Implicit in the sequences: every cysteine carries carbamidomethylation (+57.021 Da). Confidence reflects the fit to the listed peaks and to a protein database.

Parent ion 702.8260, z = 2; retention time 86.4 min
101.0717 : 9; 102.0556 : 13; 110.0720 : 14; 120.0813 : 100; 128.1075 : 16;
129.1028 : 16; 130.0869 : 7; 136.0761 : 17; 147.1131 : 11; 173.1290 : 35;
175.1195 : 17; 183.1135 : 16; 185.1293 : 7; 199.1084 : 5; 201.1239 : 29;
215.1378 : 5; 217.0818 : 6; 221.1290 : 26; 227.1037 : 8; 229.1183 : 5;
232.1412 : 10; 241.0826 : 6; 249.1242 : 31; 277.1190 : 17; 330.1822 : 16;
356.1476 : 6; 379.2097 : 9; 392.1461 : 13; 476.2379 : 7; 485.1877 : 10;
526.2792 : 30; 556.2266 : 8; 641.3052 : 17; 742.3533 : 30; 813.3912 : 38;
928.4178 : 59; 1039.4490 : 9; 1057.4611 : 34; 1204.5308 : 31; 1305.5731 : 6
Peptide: VTFEDATDFFGR - very strong, 99%
Modified residues: none
Molecular formula: C64H89N15O21
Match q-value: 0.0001
Species: Homo sapiens
Stretches of unproven order: none
Ions assigned: 102.0556 = E immonium, 120.0813 = F immonium, 173.1290 = a2, 175.1195 = y1, 183.1135 = b2-H2O, 201.1239 = b2, 217.0818 = internal-TD, 221.1290 = internal-TF-CO, 232.1412 = y2, 249.1242 = internal-TF, 277.1190 = internal-FE, 330.1822 = b3-H2O, 379.2097 = y3, 392.1461 = internal-FED, 526.2792 = y4, 641.3052 = y5, 742.3533 = y6, 813.3912 = y7, 928.4178 = y8, 1039.4490 = y9-H2O, 1057.4611 = y9, 1204.5308 = y10, 1305.5731 = y11

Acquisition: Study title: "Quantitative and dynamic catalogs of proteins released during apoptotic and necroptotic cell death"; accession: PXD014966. Taxon: Homo sapiens. The sample: time: 7 h; method: label-free. Enzymatic digestion was performed using trypsin. Fragmentation mode: HCD.